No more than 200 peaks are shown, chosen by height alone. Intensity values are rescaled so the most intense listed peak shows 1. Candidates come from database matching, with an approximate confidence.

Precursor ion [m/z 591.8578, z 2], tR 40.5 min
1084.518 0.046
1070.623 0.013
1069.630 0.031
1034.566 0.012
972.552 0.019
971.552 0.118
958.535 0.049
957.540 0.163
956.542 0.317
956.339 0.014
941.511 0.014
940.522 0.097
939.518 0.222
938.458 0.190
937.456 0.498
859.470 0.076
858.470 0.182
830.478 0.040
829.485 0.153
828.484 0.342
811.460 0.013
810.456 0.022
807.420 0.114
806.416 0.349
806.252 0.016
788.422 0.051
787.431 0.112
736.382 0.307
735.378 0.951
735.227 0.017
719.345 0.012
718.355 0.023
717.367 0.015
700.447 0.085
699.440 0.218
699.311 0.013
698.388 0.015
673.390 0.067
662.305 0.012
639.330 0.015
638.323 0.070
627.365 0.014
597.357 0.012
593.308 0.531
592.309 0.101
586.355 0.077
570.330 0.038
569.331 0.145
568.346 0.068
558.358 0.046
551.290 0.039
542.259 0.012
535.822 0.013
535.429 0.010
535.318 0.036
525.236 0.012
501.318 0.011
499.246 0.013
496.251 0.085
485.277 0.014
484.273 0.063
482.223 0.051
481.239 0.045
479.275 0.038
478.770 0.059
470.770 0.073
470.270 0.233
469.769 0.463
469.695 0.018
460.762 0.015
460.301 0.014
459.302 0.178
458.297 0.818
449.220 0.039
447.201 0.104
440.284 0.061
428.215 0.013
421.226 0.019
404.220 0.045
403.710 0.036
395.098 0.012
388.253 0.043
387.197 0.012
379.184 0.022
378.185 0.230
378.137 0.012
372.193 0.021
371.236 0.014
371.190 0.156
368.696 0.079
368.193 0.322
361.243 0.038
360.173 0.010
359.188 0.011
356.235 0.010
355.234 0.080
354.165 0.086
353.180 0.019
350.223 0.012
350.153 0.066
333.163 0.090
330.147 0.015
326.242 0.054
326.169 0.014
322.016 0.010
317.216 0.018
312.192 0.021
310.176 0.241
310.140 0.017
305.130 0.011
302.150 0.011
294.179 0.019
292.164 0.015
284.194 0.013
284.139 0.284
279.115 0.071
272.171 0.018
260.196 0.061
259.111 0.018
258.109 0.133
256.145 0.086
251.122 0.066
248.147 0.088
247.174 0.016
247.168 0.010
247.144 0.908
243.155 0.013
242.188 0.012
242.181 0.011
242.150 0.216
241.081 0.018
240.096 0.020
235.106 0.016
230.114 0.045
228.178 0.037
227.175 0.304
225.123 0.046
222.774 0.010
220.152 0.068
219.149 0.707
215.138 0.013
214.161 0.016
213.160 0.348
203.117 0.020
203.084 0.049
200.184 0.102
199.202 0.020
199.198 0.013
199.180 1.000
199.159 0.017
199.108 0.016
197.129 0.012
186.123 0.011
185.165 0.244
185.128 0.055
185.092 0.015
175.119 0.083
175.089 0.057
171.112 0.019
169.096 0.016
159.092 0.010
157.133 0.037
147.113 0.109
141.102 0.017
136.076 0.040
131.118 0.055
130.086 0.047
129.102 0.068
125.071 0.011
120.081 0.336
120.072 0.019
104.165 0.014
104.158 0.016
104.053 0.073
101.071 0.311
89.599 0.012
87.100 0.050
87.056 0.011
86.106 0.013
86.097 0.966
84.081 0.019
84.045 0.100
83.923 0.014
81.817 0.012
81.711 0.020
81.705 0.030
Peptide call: LLQELQPTLK - 0.99
Mods: none | Elemental formula: C54H95N13O16 | Theoretical neutral mass: 1181.7020 Da | Error: -0.8 ppm | Explained intensity: 41% | Bonds covered: 9 of 9 | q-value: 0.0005 | Protein: Cytochrome c oxidase subunit 5A, mitochondrial (PSYICH_LOCUS12015, A0A9P0GJI6) | Protein positions: 117-126 | Organism: Psylliodes chrysocephalus | Precursor neutral mass: 1181.701 Da
Peak labels:
199.18 → a2
86.10 → Imm-L/I
458.30 → y4
469.77 → y8-H2O(2+)
828.48 → y7
956.54 → y8
101.07 → Imm-Q
227.18 → b2
470.27 → y8-H2O(2+) isotope
939.52 → y8-NH3
699.44 → y6
459.30 → y4 isotope
957.54 → y8 isotope
371.19 → internal-LQE
829.49 → y7 isotope
569.33 → y5-NH3
147.11 → y1
200.18 → a2 isotope
84.05 → Imm-E-H2O
940.52 → y8-NH3 isotope
700.45 → y6 isotope
355.23 → b3
586.36 → y5
470.77 → y8-H2O(2+) 2nd isotope
568.35 → y5-H2O
129.10 → y1-H2O
484.27 → b4
440.28 → y4-H2O
260.20 → y2
478.77 → y8(2+)
87.10 → Imm-L/I isotope
130.09 → y1-NH3
479.28 → y8(2+) isotope
570.33 → y5-NH3 isotope
361.24 → y3
228.18 → b2 isotope
535.32 → y9(2+)
1069.63 → y9
372.19 → internal-LQE isotope
312.19 → internal-PTL
353.18 → internal-LQE-H2O
84.08 → Imm-K-NH3
294.18 → internal-PTL-H2O
460.30 → y4 2nd isotope
485.28 → b4 isotope
535.82 → y9(2+) isotope
597.36 → b5
350.22 → y6(2+)
242.19 → y2-H2O
356.24 → b3 isotope

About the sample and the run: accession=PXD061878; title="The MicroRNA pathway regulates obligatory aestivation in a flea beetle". Sample origin: Psylliodes chrysocephalus. Recorded for this sample: material: whole body, adult females (pool of 4). The proteins underwent trypsin digestion. Precursors were fragmented using HCD; instrument: Q Exactive.